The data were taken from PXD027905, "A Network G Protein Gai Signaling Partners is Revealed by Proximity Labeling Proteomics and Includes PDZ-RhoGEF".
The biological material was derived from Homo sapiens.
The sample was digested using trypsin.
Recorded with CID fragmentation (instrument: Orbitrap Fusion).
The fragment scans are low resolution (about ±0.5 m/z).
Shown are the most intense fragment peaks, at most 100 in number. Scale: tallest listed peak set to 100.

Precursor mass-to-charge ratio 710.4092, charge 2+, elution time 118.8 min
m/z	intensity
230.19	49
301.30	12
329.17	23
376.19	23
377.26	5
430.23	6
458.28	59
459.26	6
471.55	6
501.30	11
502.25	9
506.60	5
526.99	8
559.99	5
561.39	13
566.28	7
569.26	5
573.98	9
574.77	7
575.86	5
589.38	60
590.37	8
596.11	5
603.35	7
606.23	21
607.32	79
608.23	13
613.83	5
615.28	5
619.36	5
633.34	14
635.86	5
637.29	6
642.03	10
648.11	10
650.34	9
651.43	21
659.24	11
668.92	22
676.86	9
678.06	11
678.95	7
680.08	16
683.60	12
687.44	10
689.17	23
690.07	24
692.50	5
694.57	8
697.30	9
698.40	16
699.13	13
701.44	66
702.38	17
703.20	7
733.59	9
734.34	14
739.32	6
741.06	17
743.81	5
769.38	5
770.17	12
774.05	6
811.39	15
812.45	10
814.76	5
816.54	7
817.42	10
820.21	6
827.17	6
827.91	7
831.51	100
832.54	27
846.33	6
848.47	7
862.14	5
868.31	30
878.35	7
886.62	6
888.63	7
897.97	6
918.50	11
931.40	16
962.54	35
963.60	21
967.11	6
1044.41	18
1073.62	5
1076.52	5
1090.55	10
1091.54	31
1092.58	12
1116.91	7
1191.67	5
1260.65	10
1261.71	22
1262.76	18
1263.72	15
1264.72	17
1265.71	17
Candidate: (+229.16)-VEMPMNLK(+229.16)
Conf.: 99%
PTMs: a TMT 6/10/11-plex tag on the N-terminus and a TMT 6/10/11-plex tag on K8 | Calculated mass: 1418.8031 Da | Share of listed intensity explained: 39% | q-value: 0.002 | Protein's organism: Homo sapiens
Fragment annotation: a1 = 301.30, b1 = 329.17, y1 = 376.19, y1 13C = 377.26, a2 = 430.23, b2 = 458.28, b2 13C = 459.26, a3 = 561.39, b3 = 589.38, b3 13C = 590.37, y3 = 603.35, precursor-H2O 2+ = 701.44, y4 = 734.34, b5 = 817.42, y5 = 831.51, y5 13C = 832.54, b6 = 931.40, y6 = 962.54, y6 13C = 963.60, b7 = 1044.41, y7-H2O = 1073.62, y7 = 1091.54, y7 13C = 1092.58